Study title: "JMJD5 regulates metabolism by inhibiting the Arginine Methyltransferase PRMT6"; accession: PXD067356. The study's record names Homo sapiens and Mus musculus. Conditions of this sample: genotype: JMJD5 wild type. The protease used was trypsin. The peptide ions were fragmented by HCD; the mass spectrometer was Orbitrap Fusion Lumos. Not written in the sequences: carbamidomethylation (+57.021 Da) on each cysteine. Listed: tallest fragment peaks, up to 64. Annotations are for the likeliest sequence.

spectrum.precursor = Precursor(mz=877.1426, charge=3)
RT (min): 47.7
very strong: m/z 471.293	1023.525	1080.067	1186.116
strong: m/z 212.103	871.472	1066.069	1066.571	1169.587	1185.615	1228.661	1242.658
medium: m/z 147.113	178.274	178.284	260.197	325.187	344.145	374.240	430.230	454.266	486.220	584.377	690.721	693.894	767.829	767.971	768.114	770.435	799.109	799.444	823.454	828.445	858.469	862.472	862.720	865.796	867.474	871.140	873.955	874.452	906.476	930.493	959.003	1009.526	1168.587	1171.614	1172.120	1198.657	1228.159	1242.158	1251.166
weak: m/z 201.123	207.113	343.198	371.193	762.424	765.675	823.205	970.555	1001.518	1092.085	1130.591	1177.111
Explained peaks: 147.113 [y1]; 260.197 [y2]; 374.240 [y3]; 471.293 [y4]; 584.377 [y5]; 770.435 [y7]; 970.555 [y9]; 1130.591 [y10]; 799.109 [y21+++]; 873.955 [b15++]; 930.493 [b16++]; 959.003 [b17++]; 1023.525 [b18++]; 1080.067 [b19++]; 1185.615 [b21++]; 1242.158 [b22++]; 454.266 [y4-NH3]; 828.445 [y15-NH3++]; 1177.111 [b21-NH3++]; 207.113 [a2]; 871.140 [precursor-H2O+++]; 871.472 [precursor-NH3+++]; 201.123 [int. SL]; 212.103 [int. PN]; 325.187 [int. LPN]; 799.444 [y21+++ M+1]; 874.452 [b15++ M+1]; 1186.116 [b21++ M+1]; 1242.658 [b22++ M+1]
Candidate peptides:
1. FSPVEQRLRTTIACSLGELPNLK (0.90)
PTMs: only the fixed ones | Chemical formula: C115H193N33O35S | Calculated monoisotopic mass: 2628.4058 Da | Precursor error: +0.1 ppm | Intensity explained: 66% | Bonds covered: 11 of 22 | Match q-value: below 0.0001 | Protein's organism: Homo sapiens | Neutral mass: 2628.406 Da